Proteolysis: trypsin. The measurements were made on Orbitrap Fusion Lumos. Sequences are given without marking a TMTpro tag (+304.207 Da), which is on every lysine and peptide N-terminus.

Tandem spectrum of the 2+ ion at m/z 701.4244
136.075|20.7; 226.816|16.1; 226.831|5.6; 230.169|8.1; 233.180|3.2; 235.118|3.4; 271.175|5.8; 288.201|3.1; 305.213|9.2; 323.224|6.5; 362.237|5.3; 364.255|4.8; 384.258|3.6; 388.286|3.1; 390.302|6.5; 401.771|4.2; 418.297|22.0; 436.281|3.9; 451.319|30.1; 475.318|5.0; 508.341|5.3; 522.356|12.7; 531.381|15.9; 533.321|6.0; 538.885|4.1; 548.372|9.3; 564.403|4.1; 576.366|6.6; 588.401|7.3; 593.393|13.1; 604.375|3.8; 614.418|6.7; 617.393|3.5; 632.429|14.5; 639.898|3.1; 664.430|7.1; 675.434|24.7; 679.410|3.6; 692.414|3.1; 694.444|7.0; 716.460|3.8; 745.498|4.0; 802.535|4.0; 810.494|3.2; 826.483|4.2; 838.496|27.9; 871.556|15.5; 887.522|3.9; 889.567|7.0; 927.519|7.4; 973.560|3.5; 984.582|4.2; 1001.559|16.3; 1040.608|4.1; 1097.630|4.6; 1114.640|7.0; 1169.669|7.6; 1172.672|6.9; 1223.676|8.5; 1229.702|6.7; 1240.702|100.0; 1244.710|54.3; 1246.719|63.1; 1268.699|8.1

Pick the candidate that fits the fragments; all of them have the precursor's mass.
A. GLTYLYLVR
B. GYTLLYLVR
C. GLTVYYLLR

Select C (GLTVYYLLR).

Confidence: 99%
Fragment annotation:
ion	m/z
b5	838.496
b4	675.434
immonium Y	136.075
b6	1001.559
a3	548.372
cleaved tag	305.213
y7	927.519
b7	1114.640
b3	576.366
y2-NH3	271.175
b1	362.237
b2	475.318
y6	826.483
y8	1040.608
y3-NH3	384.258
a6	973.560
y2	288.201
parent-H2O++	692.414